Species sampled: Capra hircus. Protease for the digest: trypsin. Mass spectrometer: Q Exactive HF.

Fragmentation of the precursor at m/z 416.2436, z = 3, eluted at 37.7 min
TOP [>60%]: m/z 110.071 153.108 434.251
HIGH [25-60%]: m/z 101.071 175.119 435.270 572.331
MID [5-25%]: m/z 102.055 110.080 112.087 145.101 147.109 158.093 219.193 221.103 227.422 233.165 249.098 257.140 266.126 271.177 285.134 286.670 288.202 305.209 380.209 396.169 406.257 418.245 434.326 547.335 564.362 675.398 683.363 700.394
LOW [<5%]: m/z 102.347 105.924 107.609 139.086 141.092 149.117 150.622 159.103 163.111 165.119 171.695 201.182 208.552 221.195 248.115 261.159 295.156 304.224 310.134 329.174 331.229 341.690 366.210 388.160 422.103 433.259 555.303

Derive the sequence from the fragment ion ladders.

The precursor, m/z 416.2436 with charge state 3+, has neutral mass 1245.709 Da.

y ladder, starting at 19.018 for water plus a proton, read from the C-terminus:
y1 175.119: +156.101 = R
y2 288.202: +113.083 = L/I
y3 435.270: +147.068 = F
y4 572.331: +137.061 = H
y5 700.394: +128.063 = Q
What is left from the last y ion to MH+: 546.32 = a gap, perhaps E + L/I, or N + Q, after taking off the terminal +304.21

b ions: N-terminus first, starting mass one proton (1.007):
b1 434.251: +433.244 = E with the terminal +304.21
b2 547.335: +113.084 = L/I
b3 675.398: +128.063 = Q

Calculated mass 1245.714 Da; matched peptide (itraq8)-ELQHFLR. The mass differences alone cannot distinguish L from I.

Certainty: 0.99
Peak assignments:
y1+ 175.119
y2+ 288.202
y3+ 435.270
y4+ 572.331
y4++ 286.670
y5+ 700.394
b1+ 434.251
b2+ 547.335
b3+ 675.398
y1-NH3+ 158.093
y2-NH3+ 271.177
y3-NH3+ 418.245
y4-NH3+ 555.303
y5-NH3+ 683.363
a1+ 406.257
internal FL-CO 233.165
internal HF-CO 257.140
internal FL 261.159
internal QH 266.126
internal HF 285.134
immonium Q 101.071
immonium E 102.055
immonium H 110.071
immonium R-NH3 112.087